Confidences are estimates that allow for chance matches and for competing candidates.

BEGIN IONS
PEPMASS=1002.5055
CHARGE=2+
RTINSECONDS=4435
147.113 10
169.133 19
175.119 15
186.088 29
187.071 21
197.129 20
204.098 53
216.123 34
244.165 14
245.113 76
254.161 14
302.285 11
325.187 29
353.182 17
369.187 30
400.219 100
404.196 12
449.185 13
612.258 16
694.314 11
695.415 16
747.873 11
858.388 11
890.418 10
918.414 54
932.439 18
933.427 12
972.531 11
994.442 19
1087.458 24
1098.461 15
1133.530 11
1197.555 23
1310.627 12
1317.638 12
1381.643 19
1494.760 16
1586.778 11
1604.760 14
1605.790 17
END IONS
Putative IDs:
1) GPPTPDLGAAGASAEAAAVPVQG (uncertain, 60%)
2) another sequence or form (uncertain, 40%)
Fragment matches: 204.098 (y2), 400.219 (y4), 353.182 (b4), 1604.760 (b19), 186.088 (y2-H2O), 187.071 (y2-NH3), 1586.778 (b19-H2O), 325.187 (a4)

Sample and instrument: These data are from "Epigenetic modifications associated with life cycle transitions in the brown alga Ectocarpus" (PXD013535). The specimen is from Ectocarpus siliculosus. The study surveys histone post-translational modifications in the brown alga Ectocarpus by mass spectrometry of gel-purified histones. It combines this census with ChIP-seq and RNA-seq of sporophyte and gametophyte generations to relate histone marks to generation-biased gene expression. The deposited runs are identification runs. Conditions of this sample: strain: Ec32; material: histones from isolated nuclei; extract: acid-extracted histones, SDS-PAGE gel band, protease digest. Protease: trypsin. Instrument and fragmentation method: Q Exactive HF-X, HCD.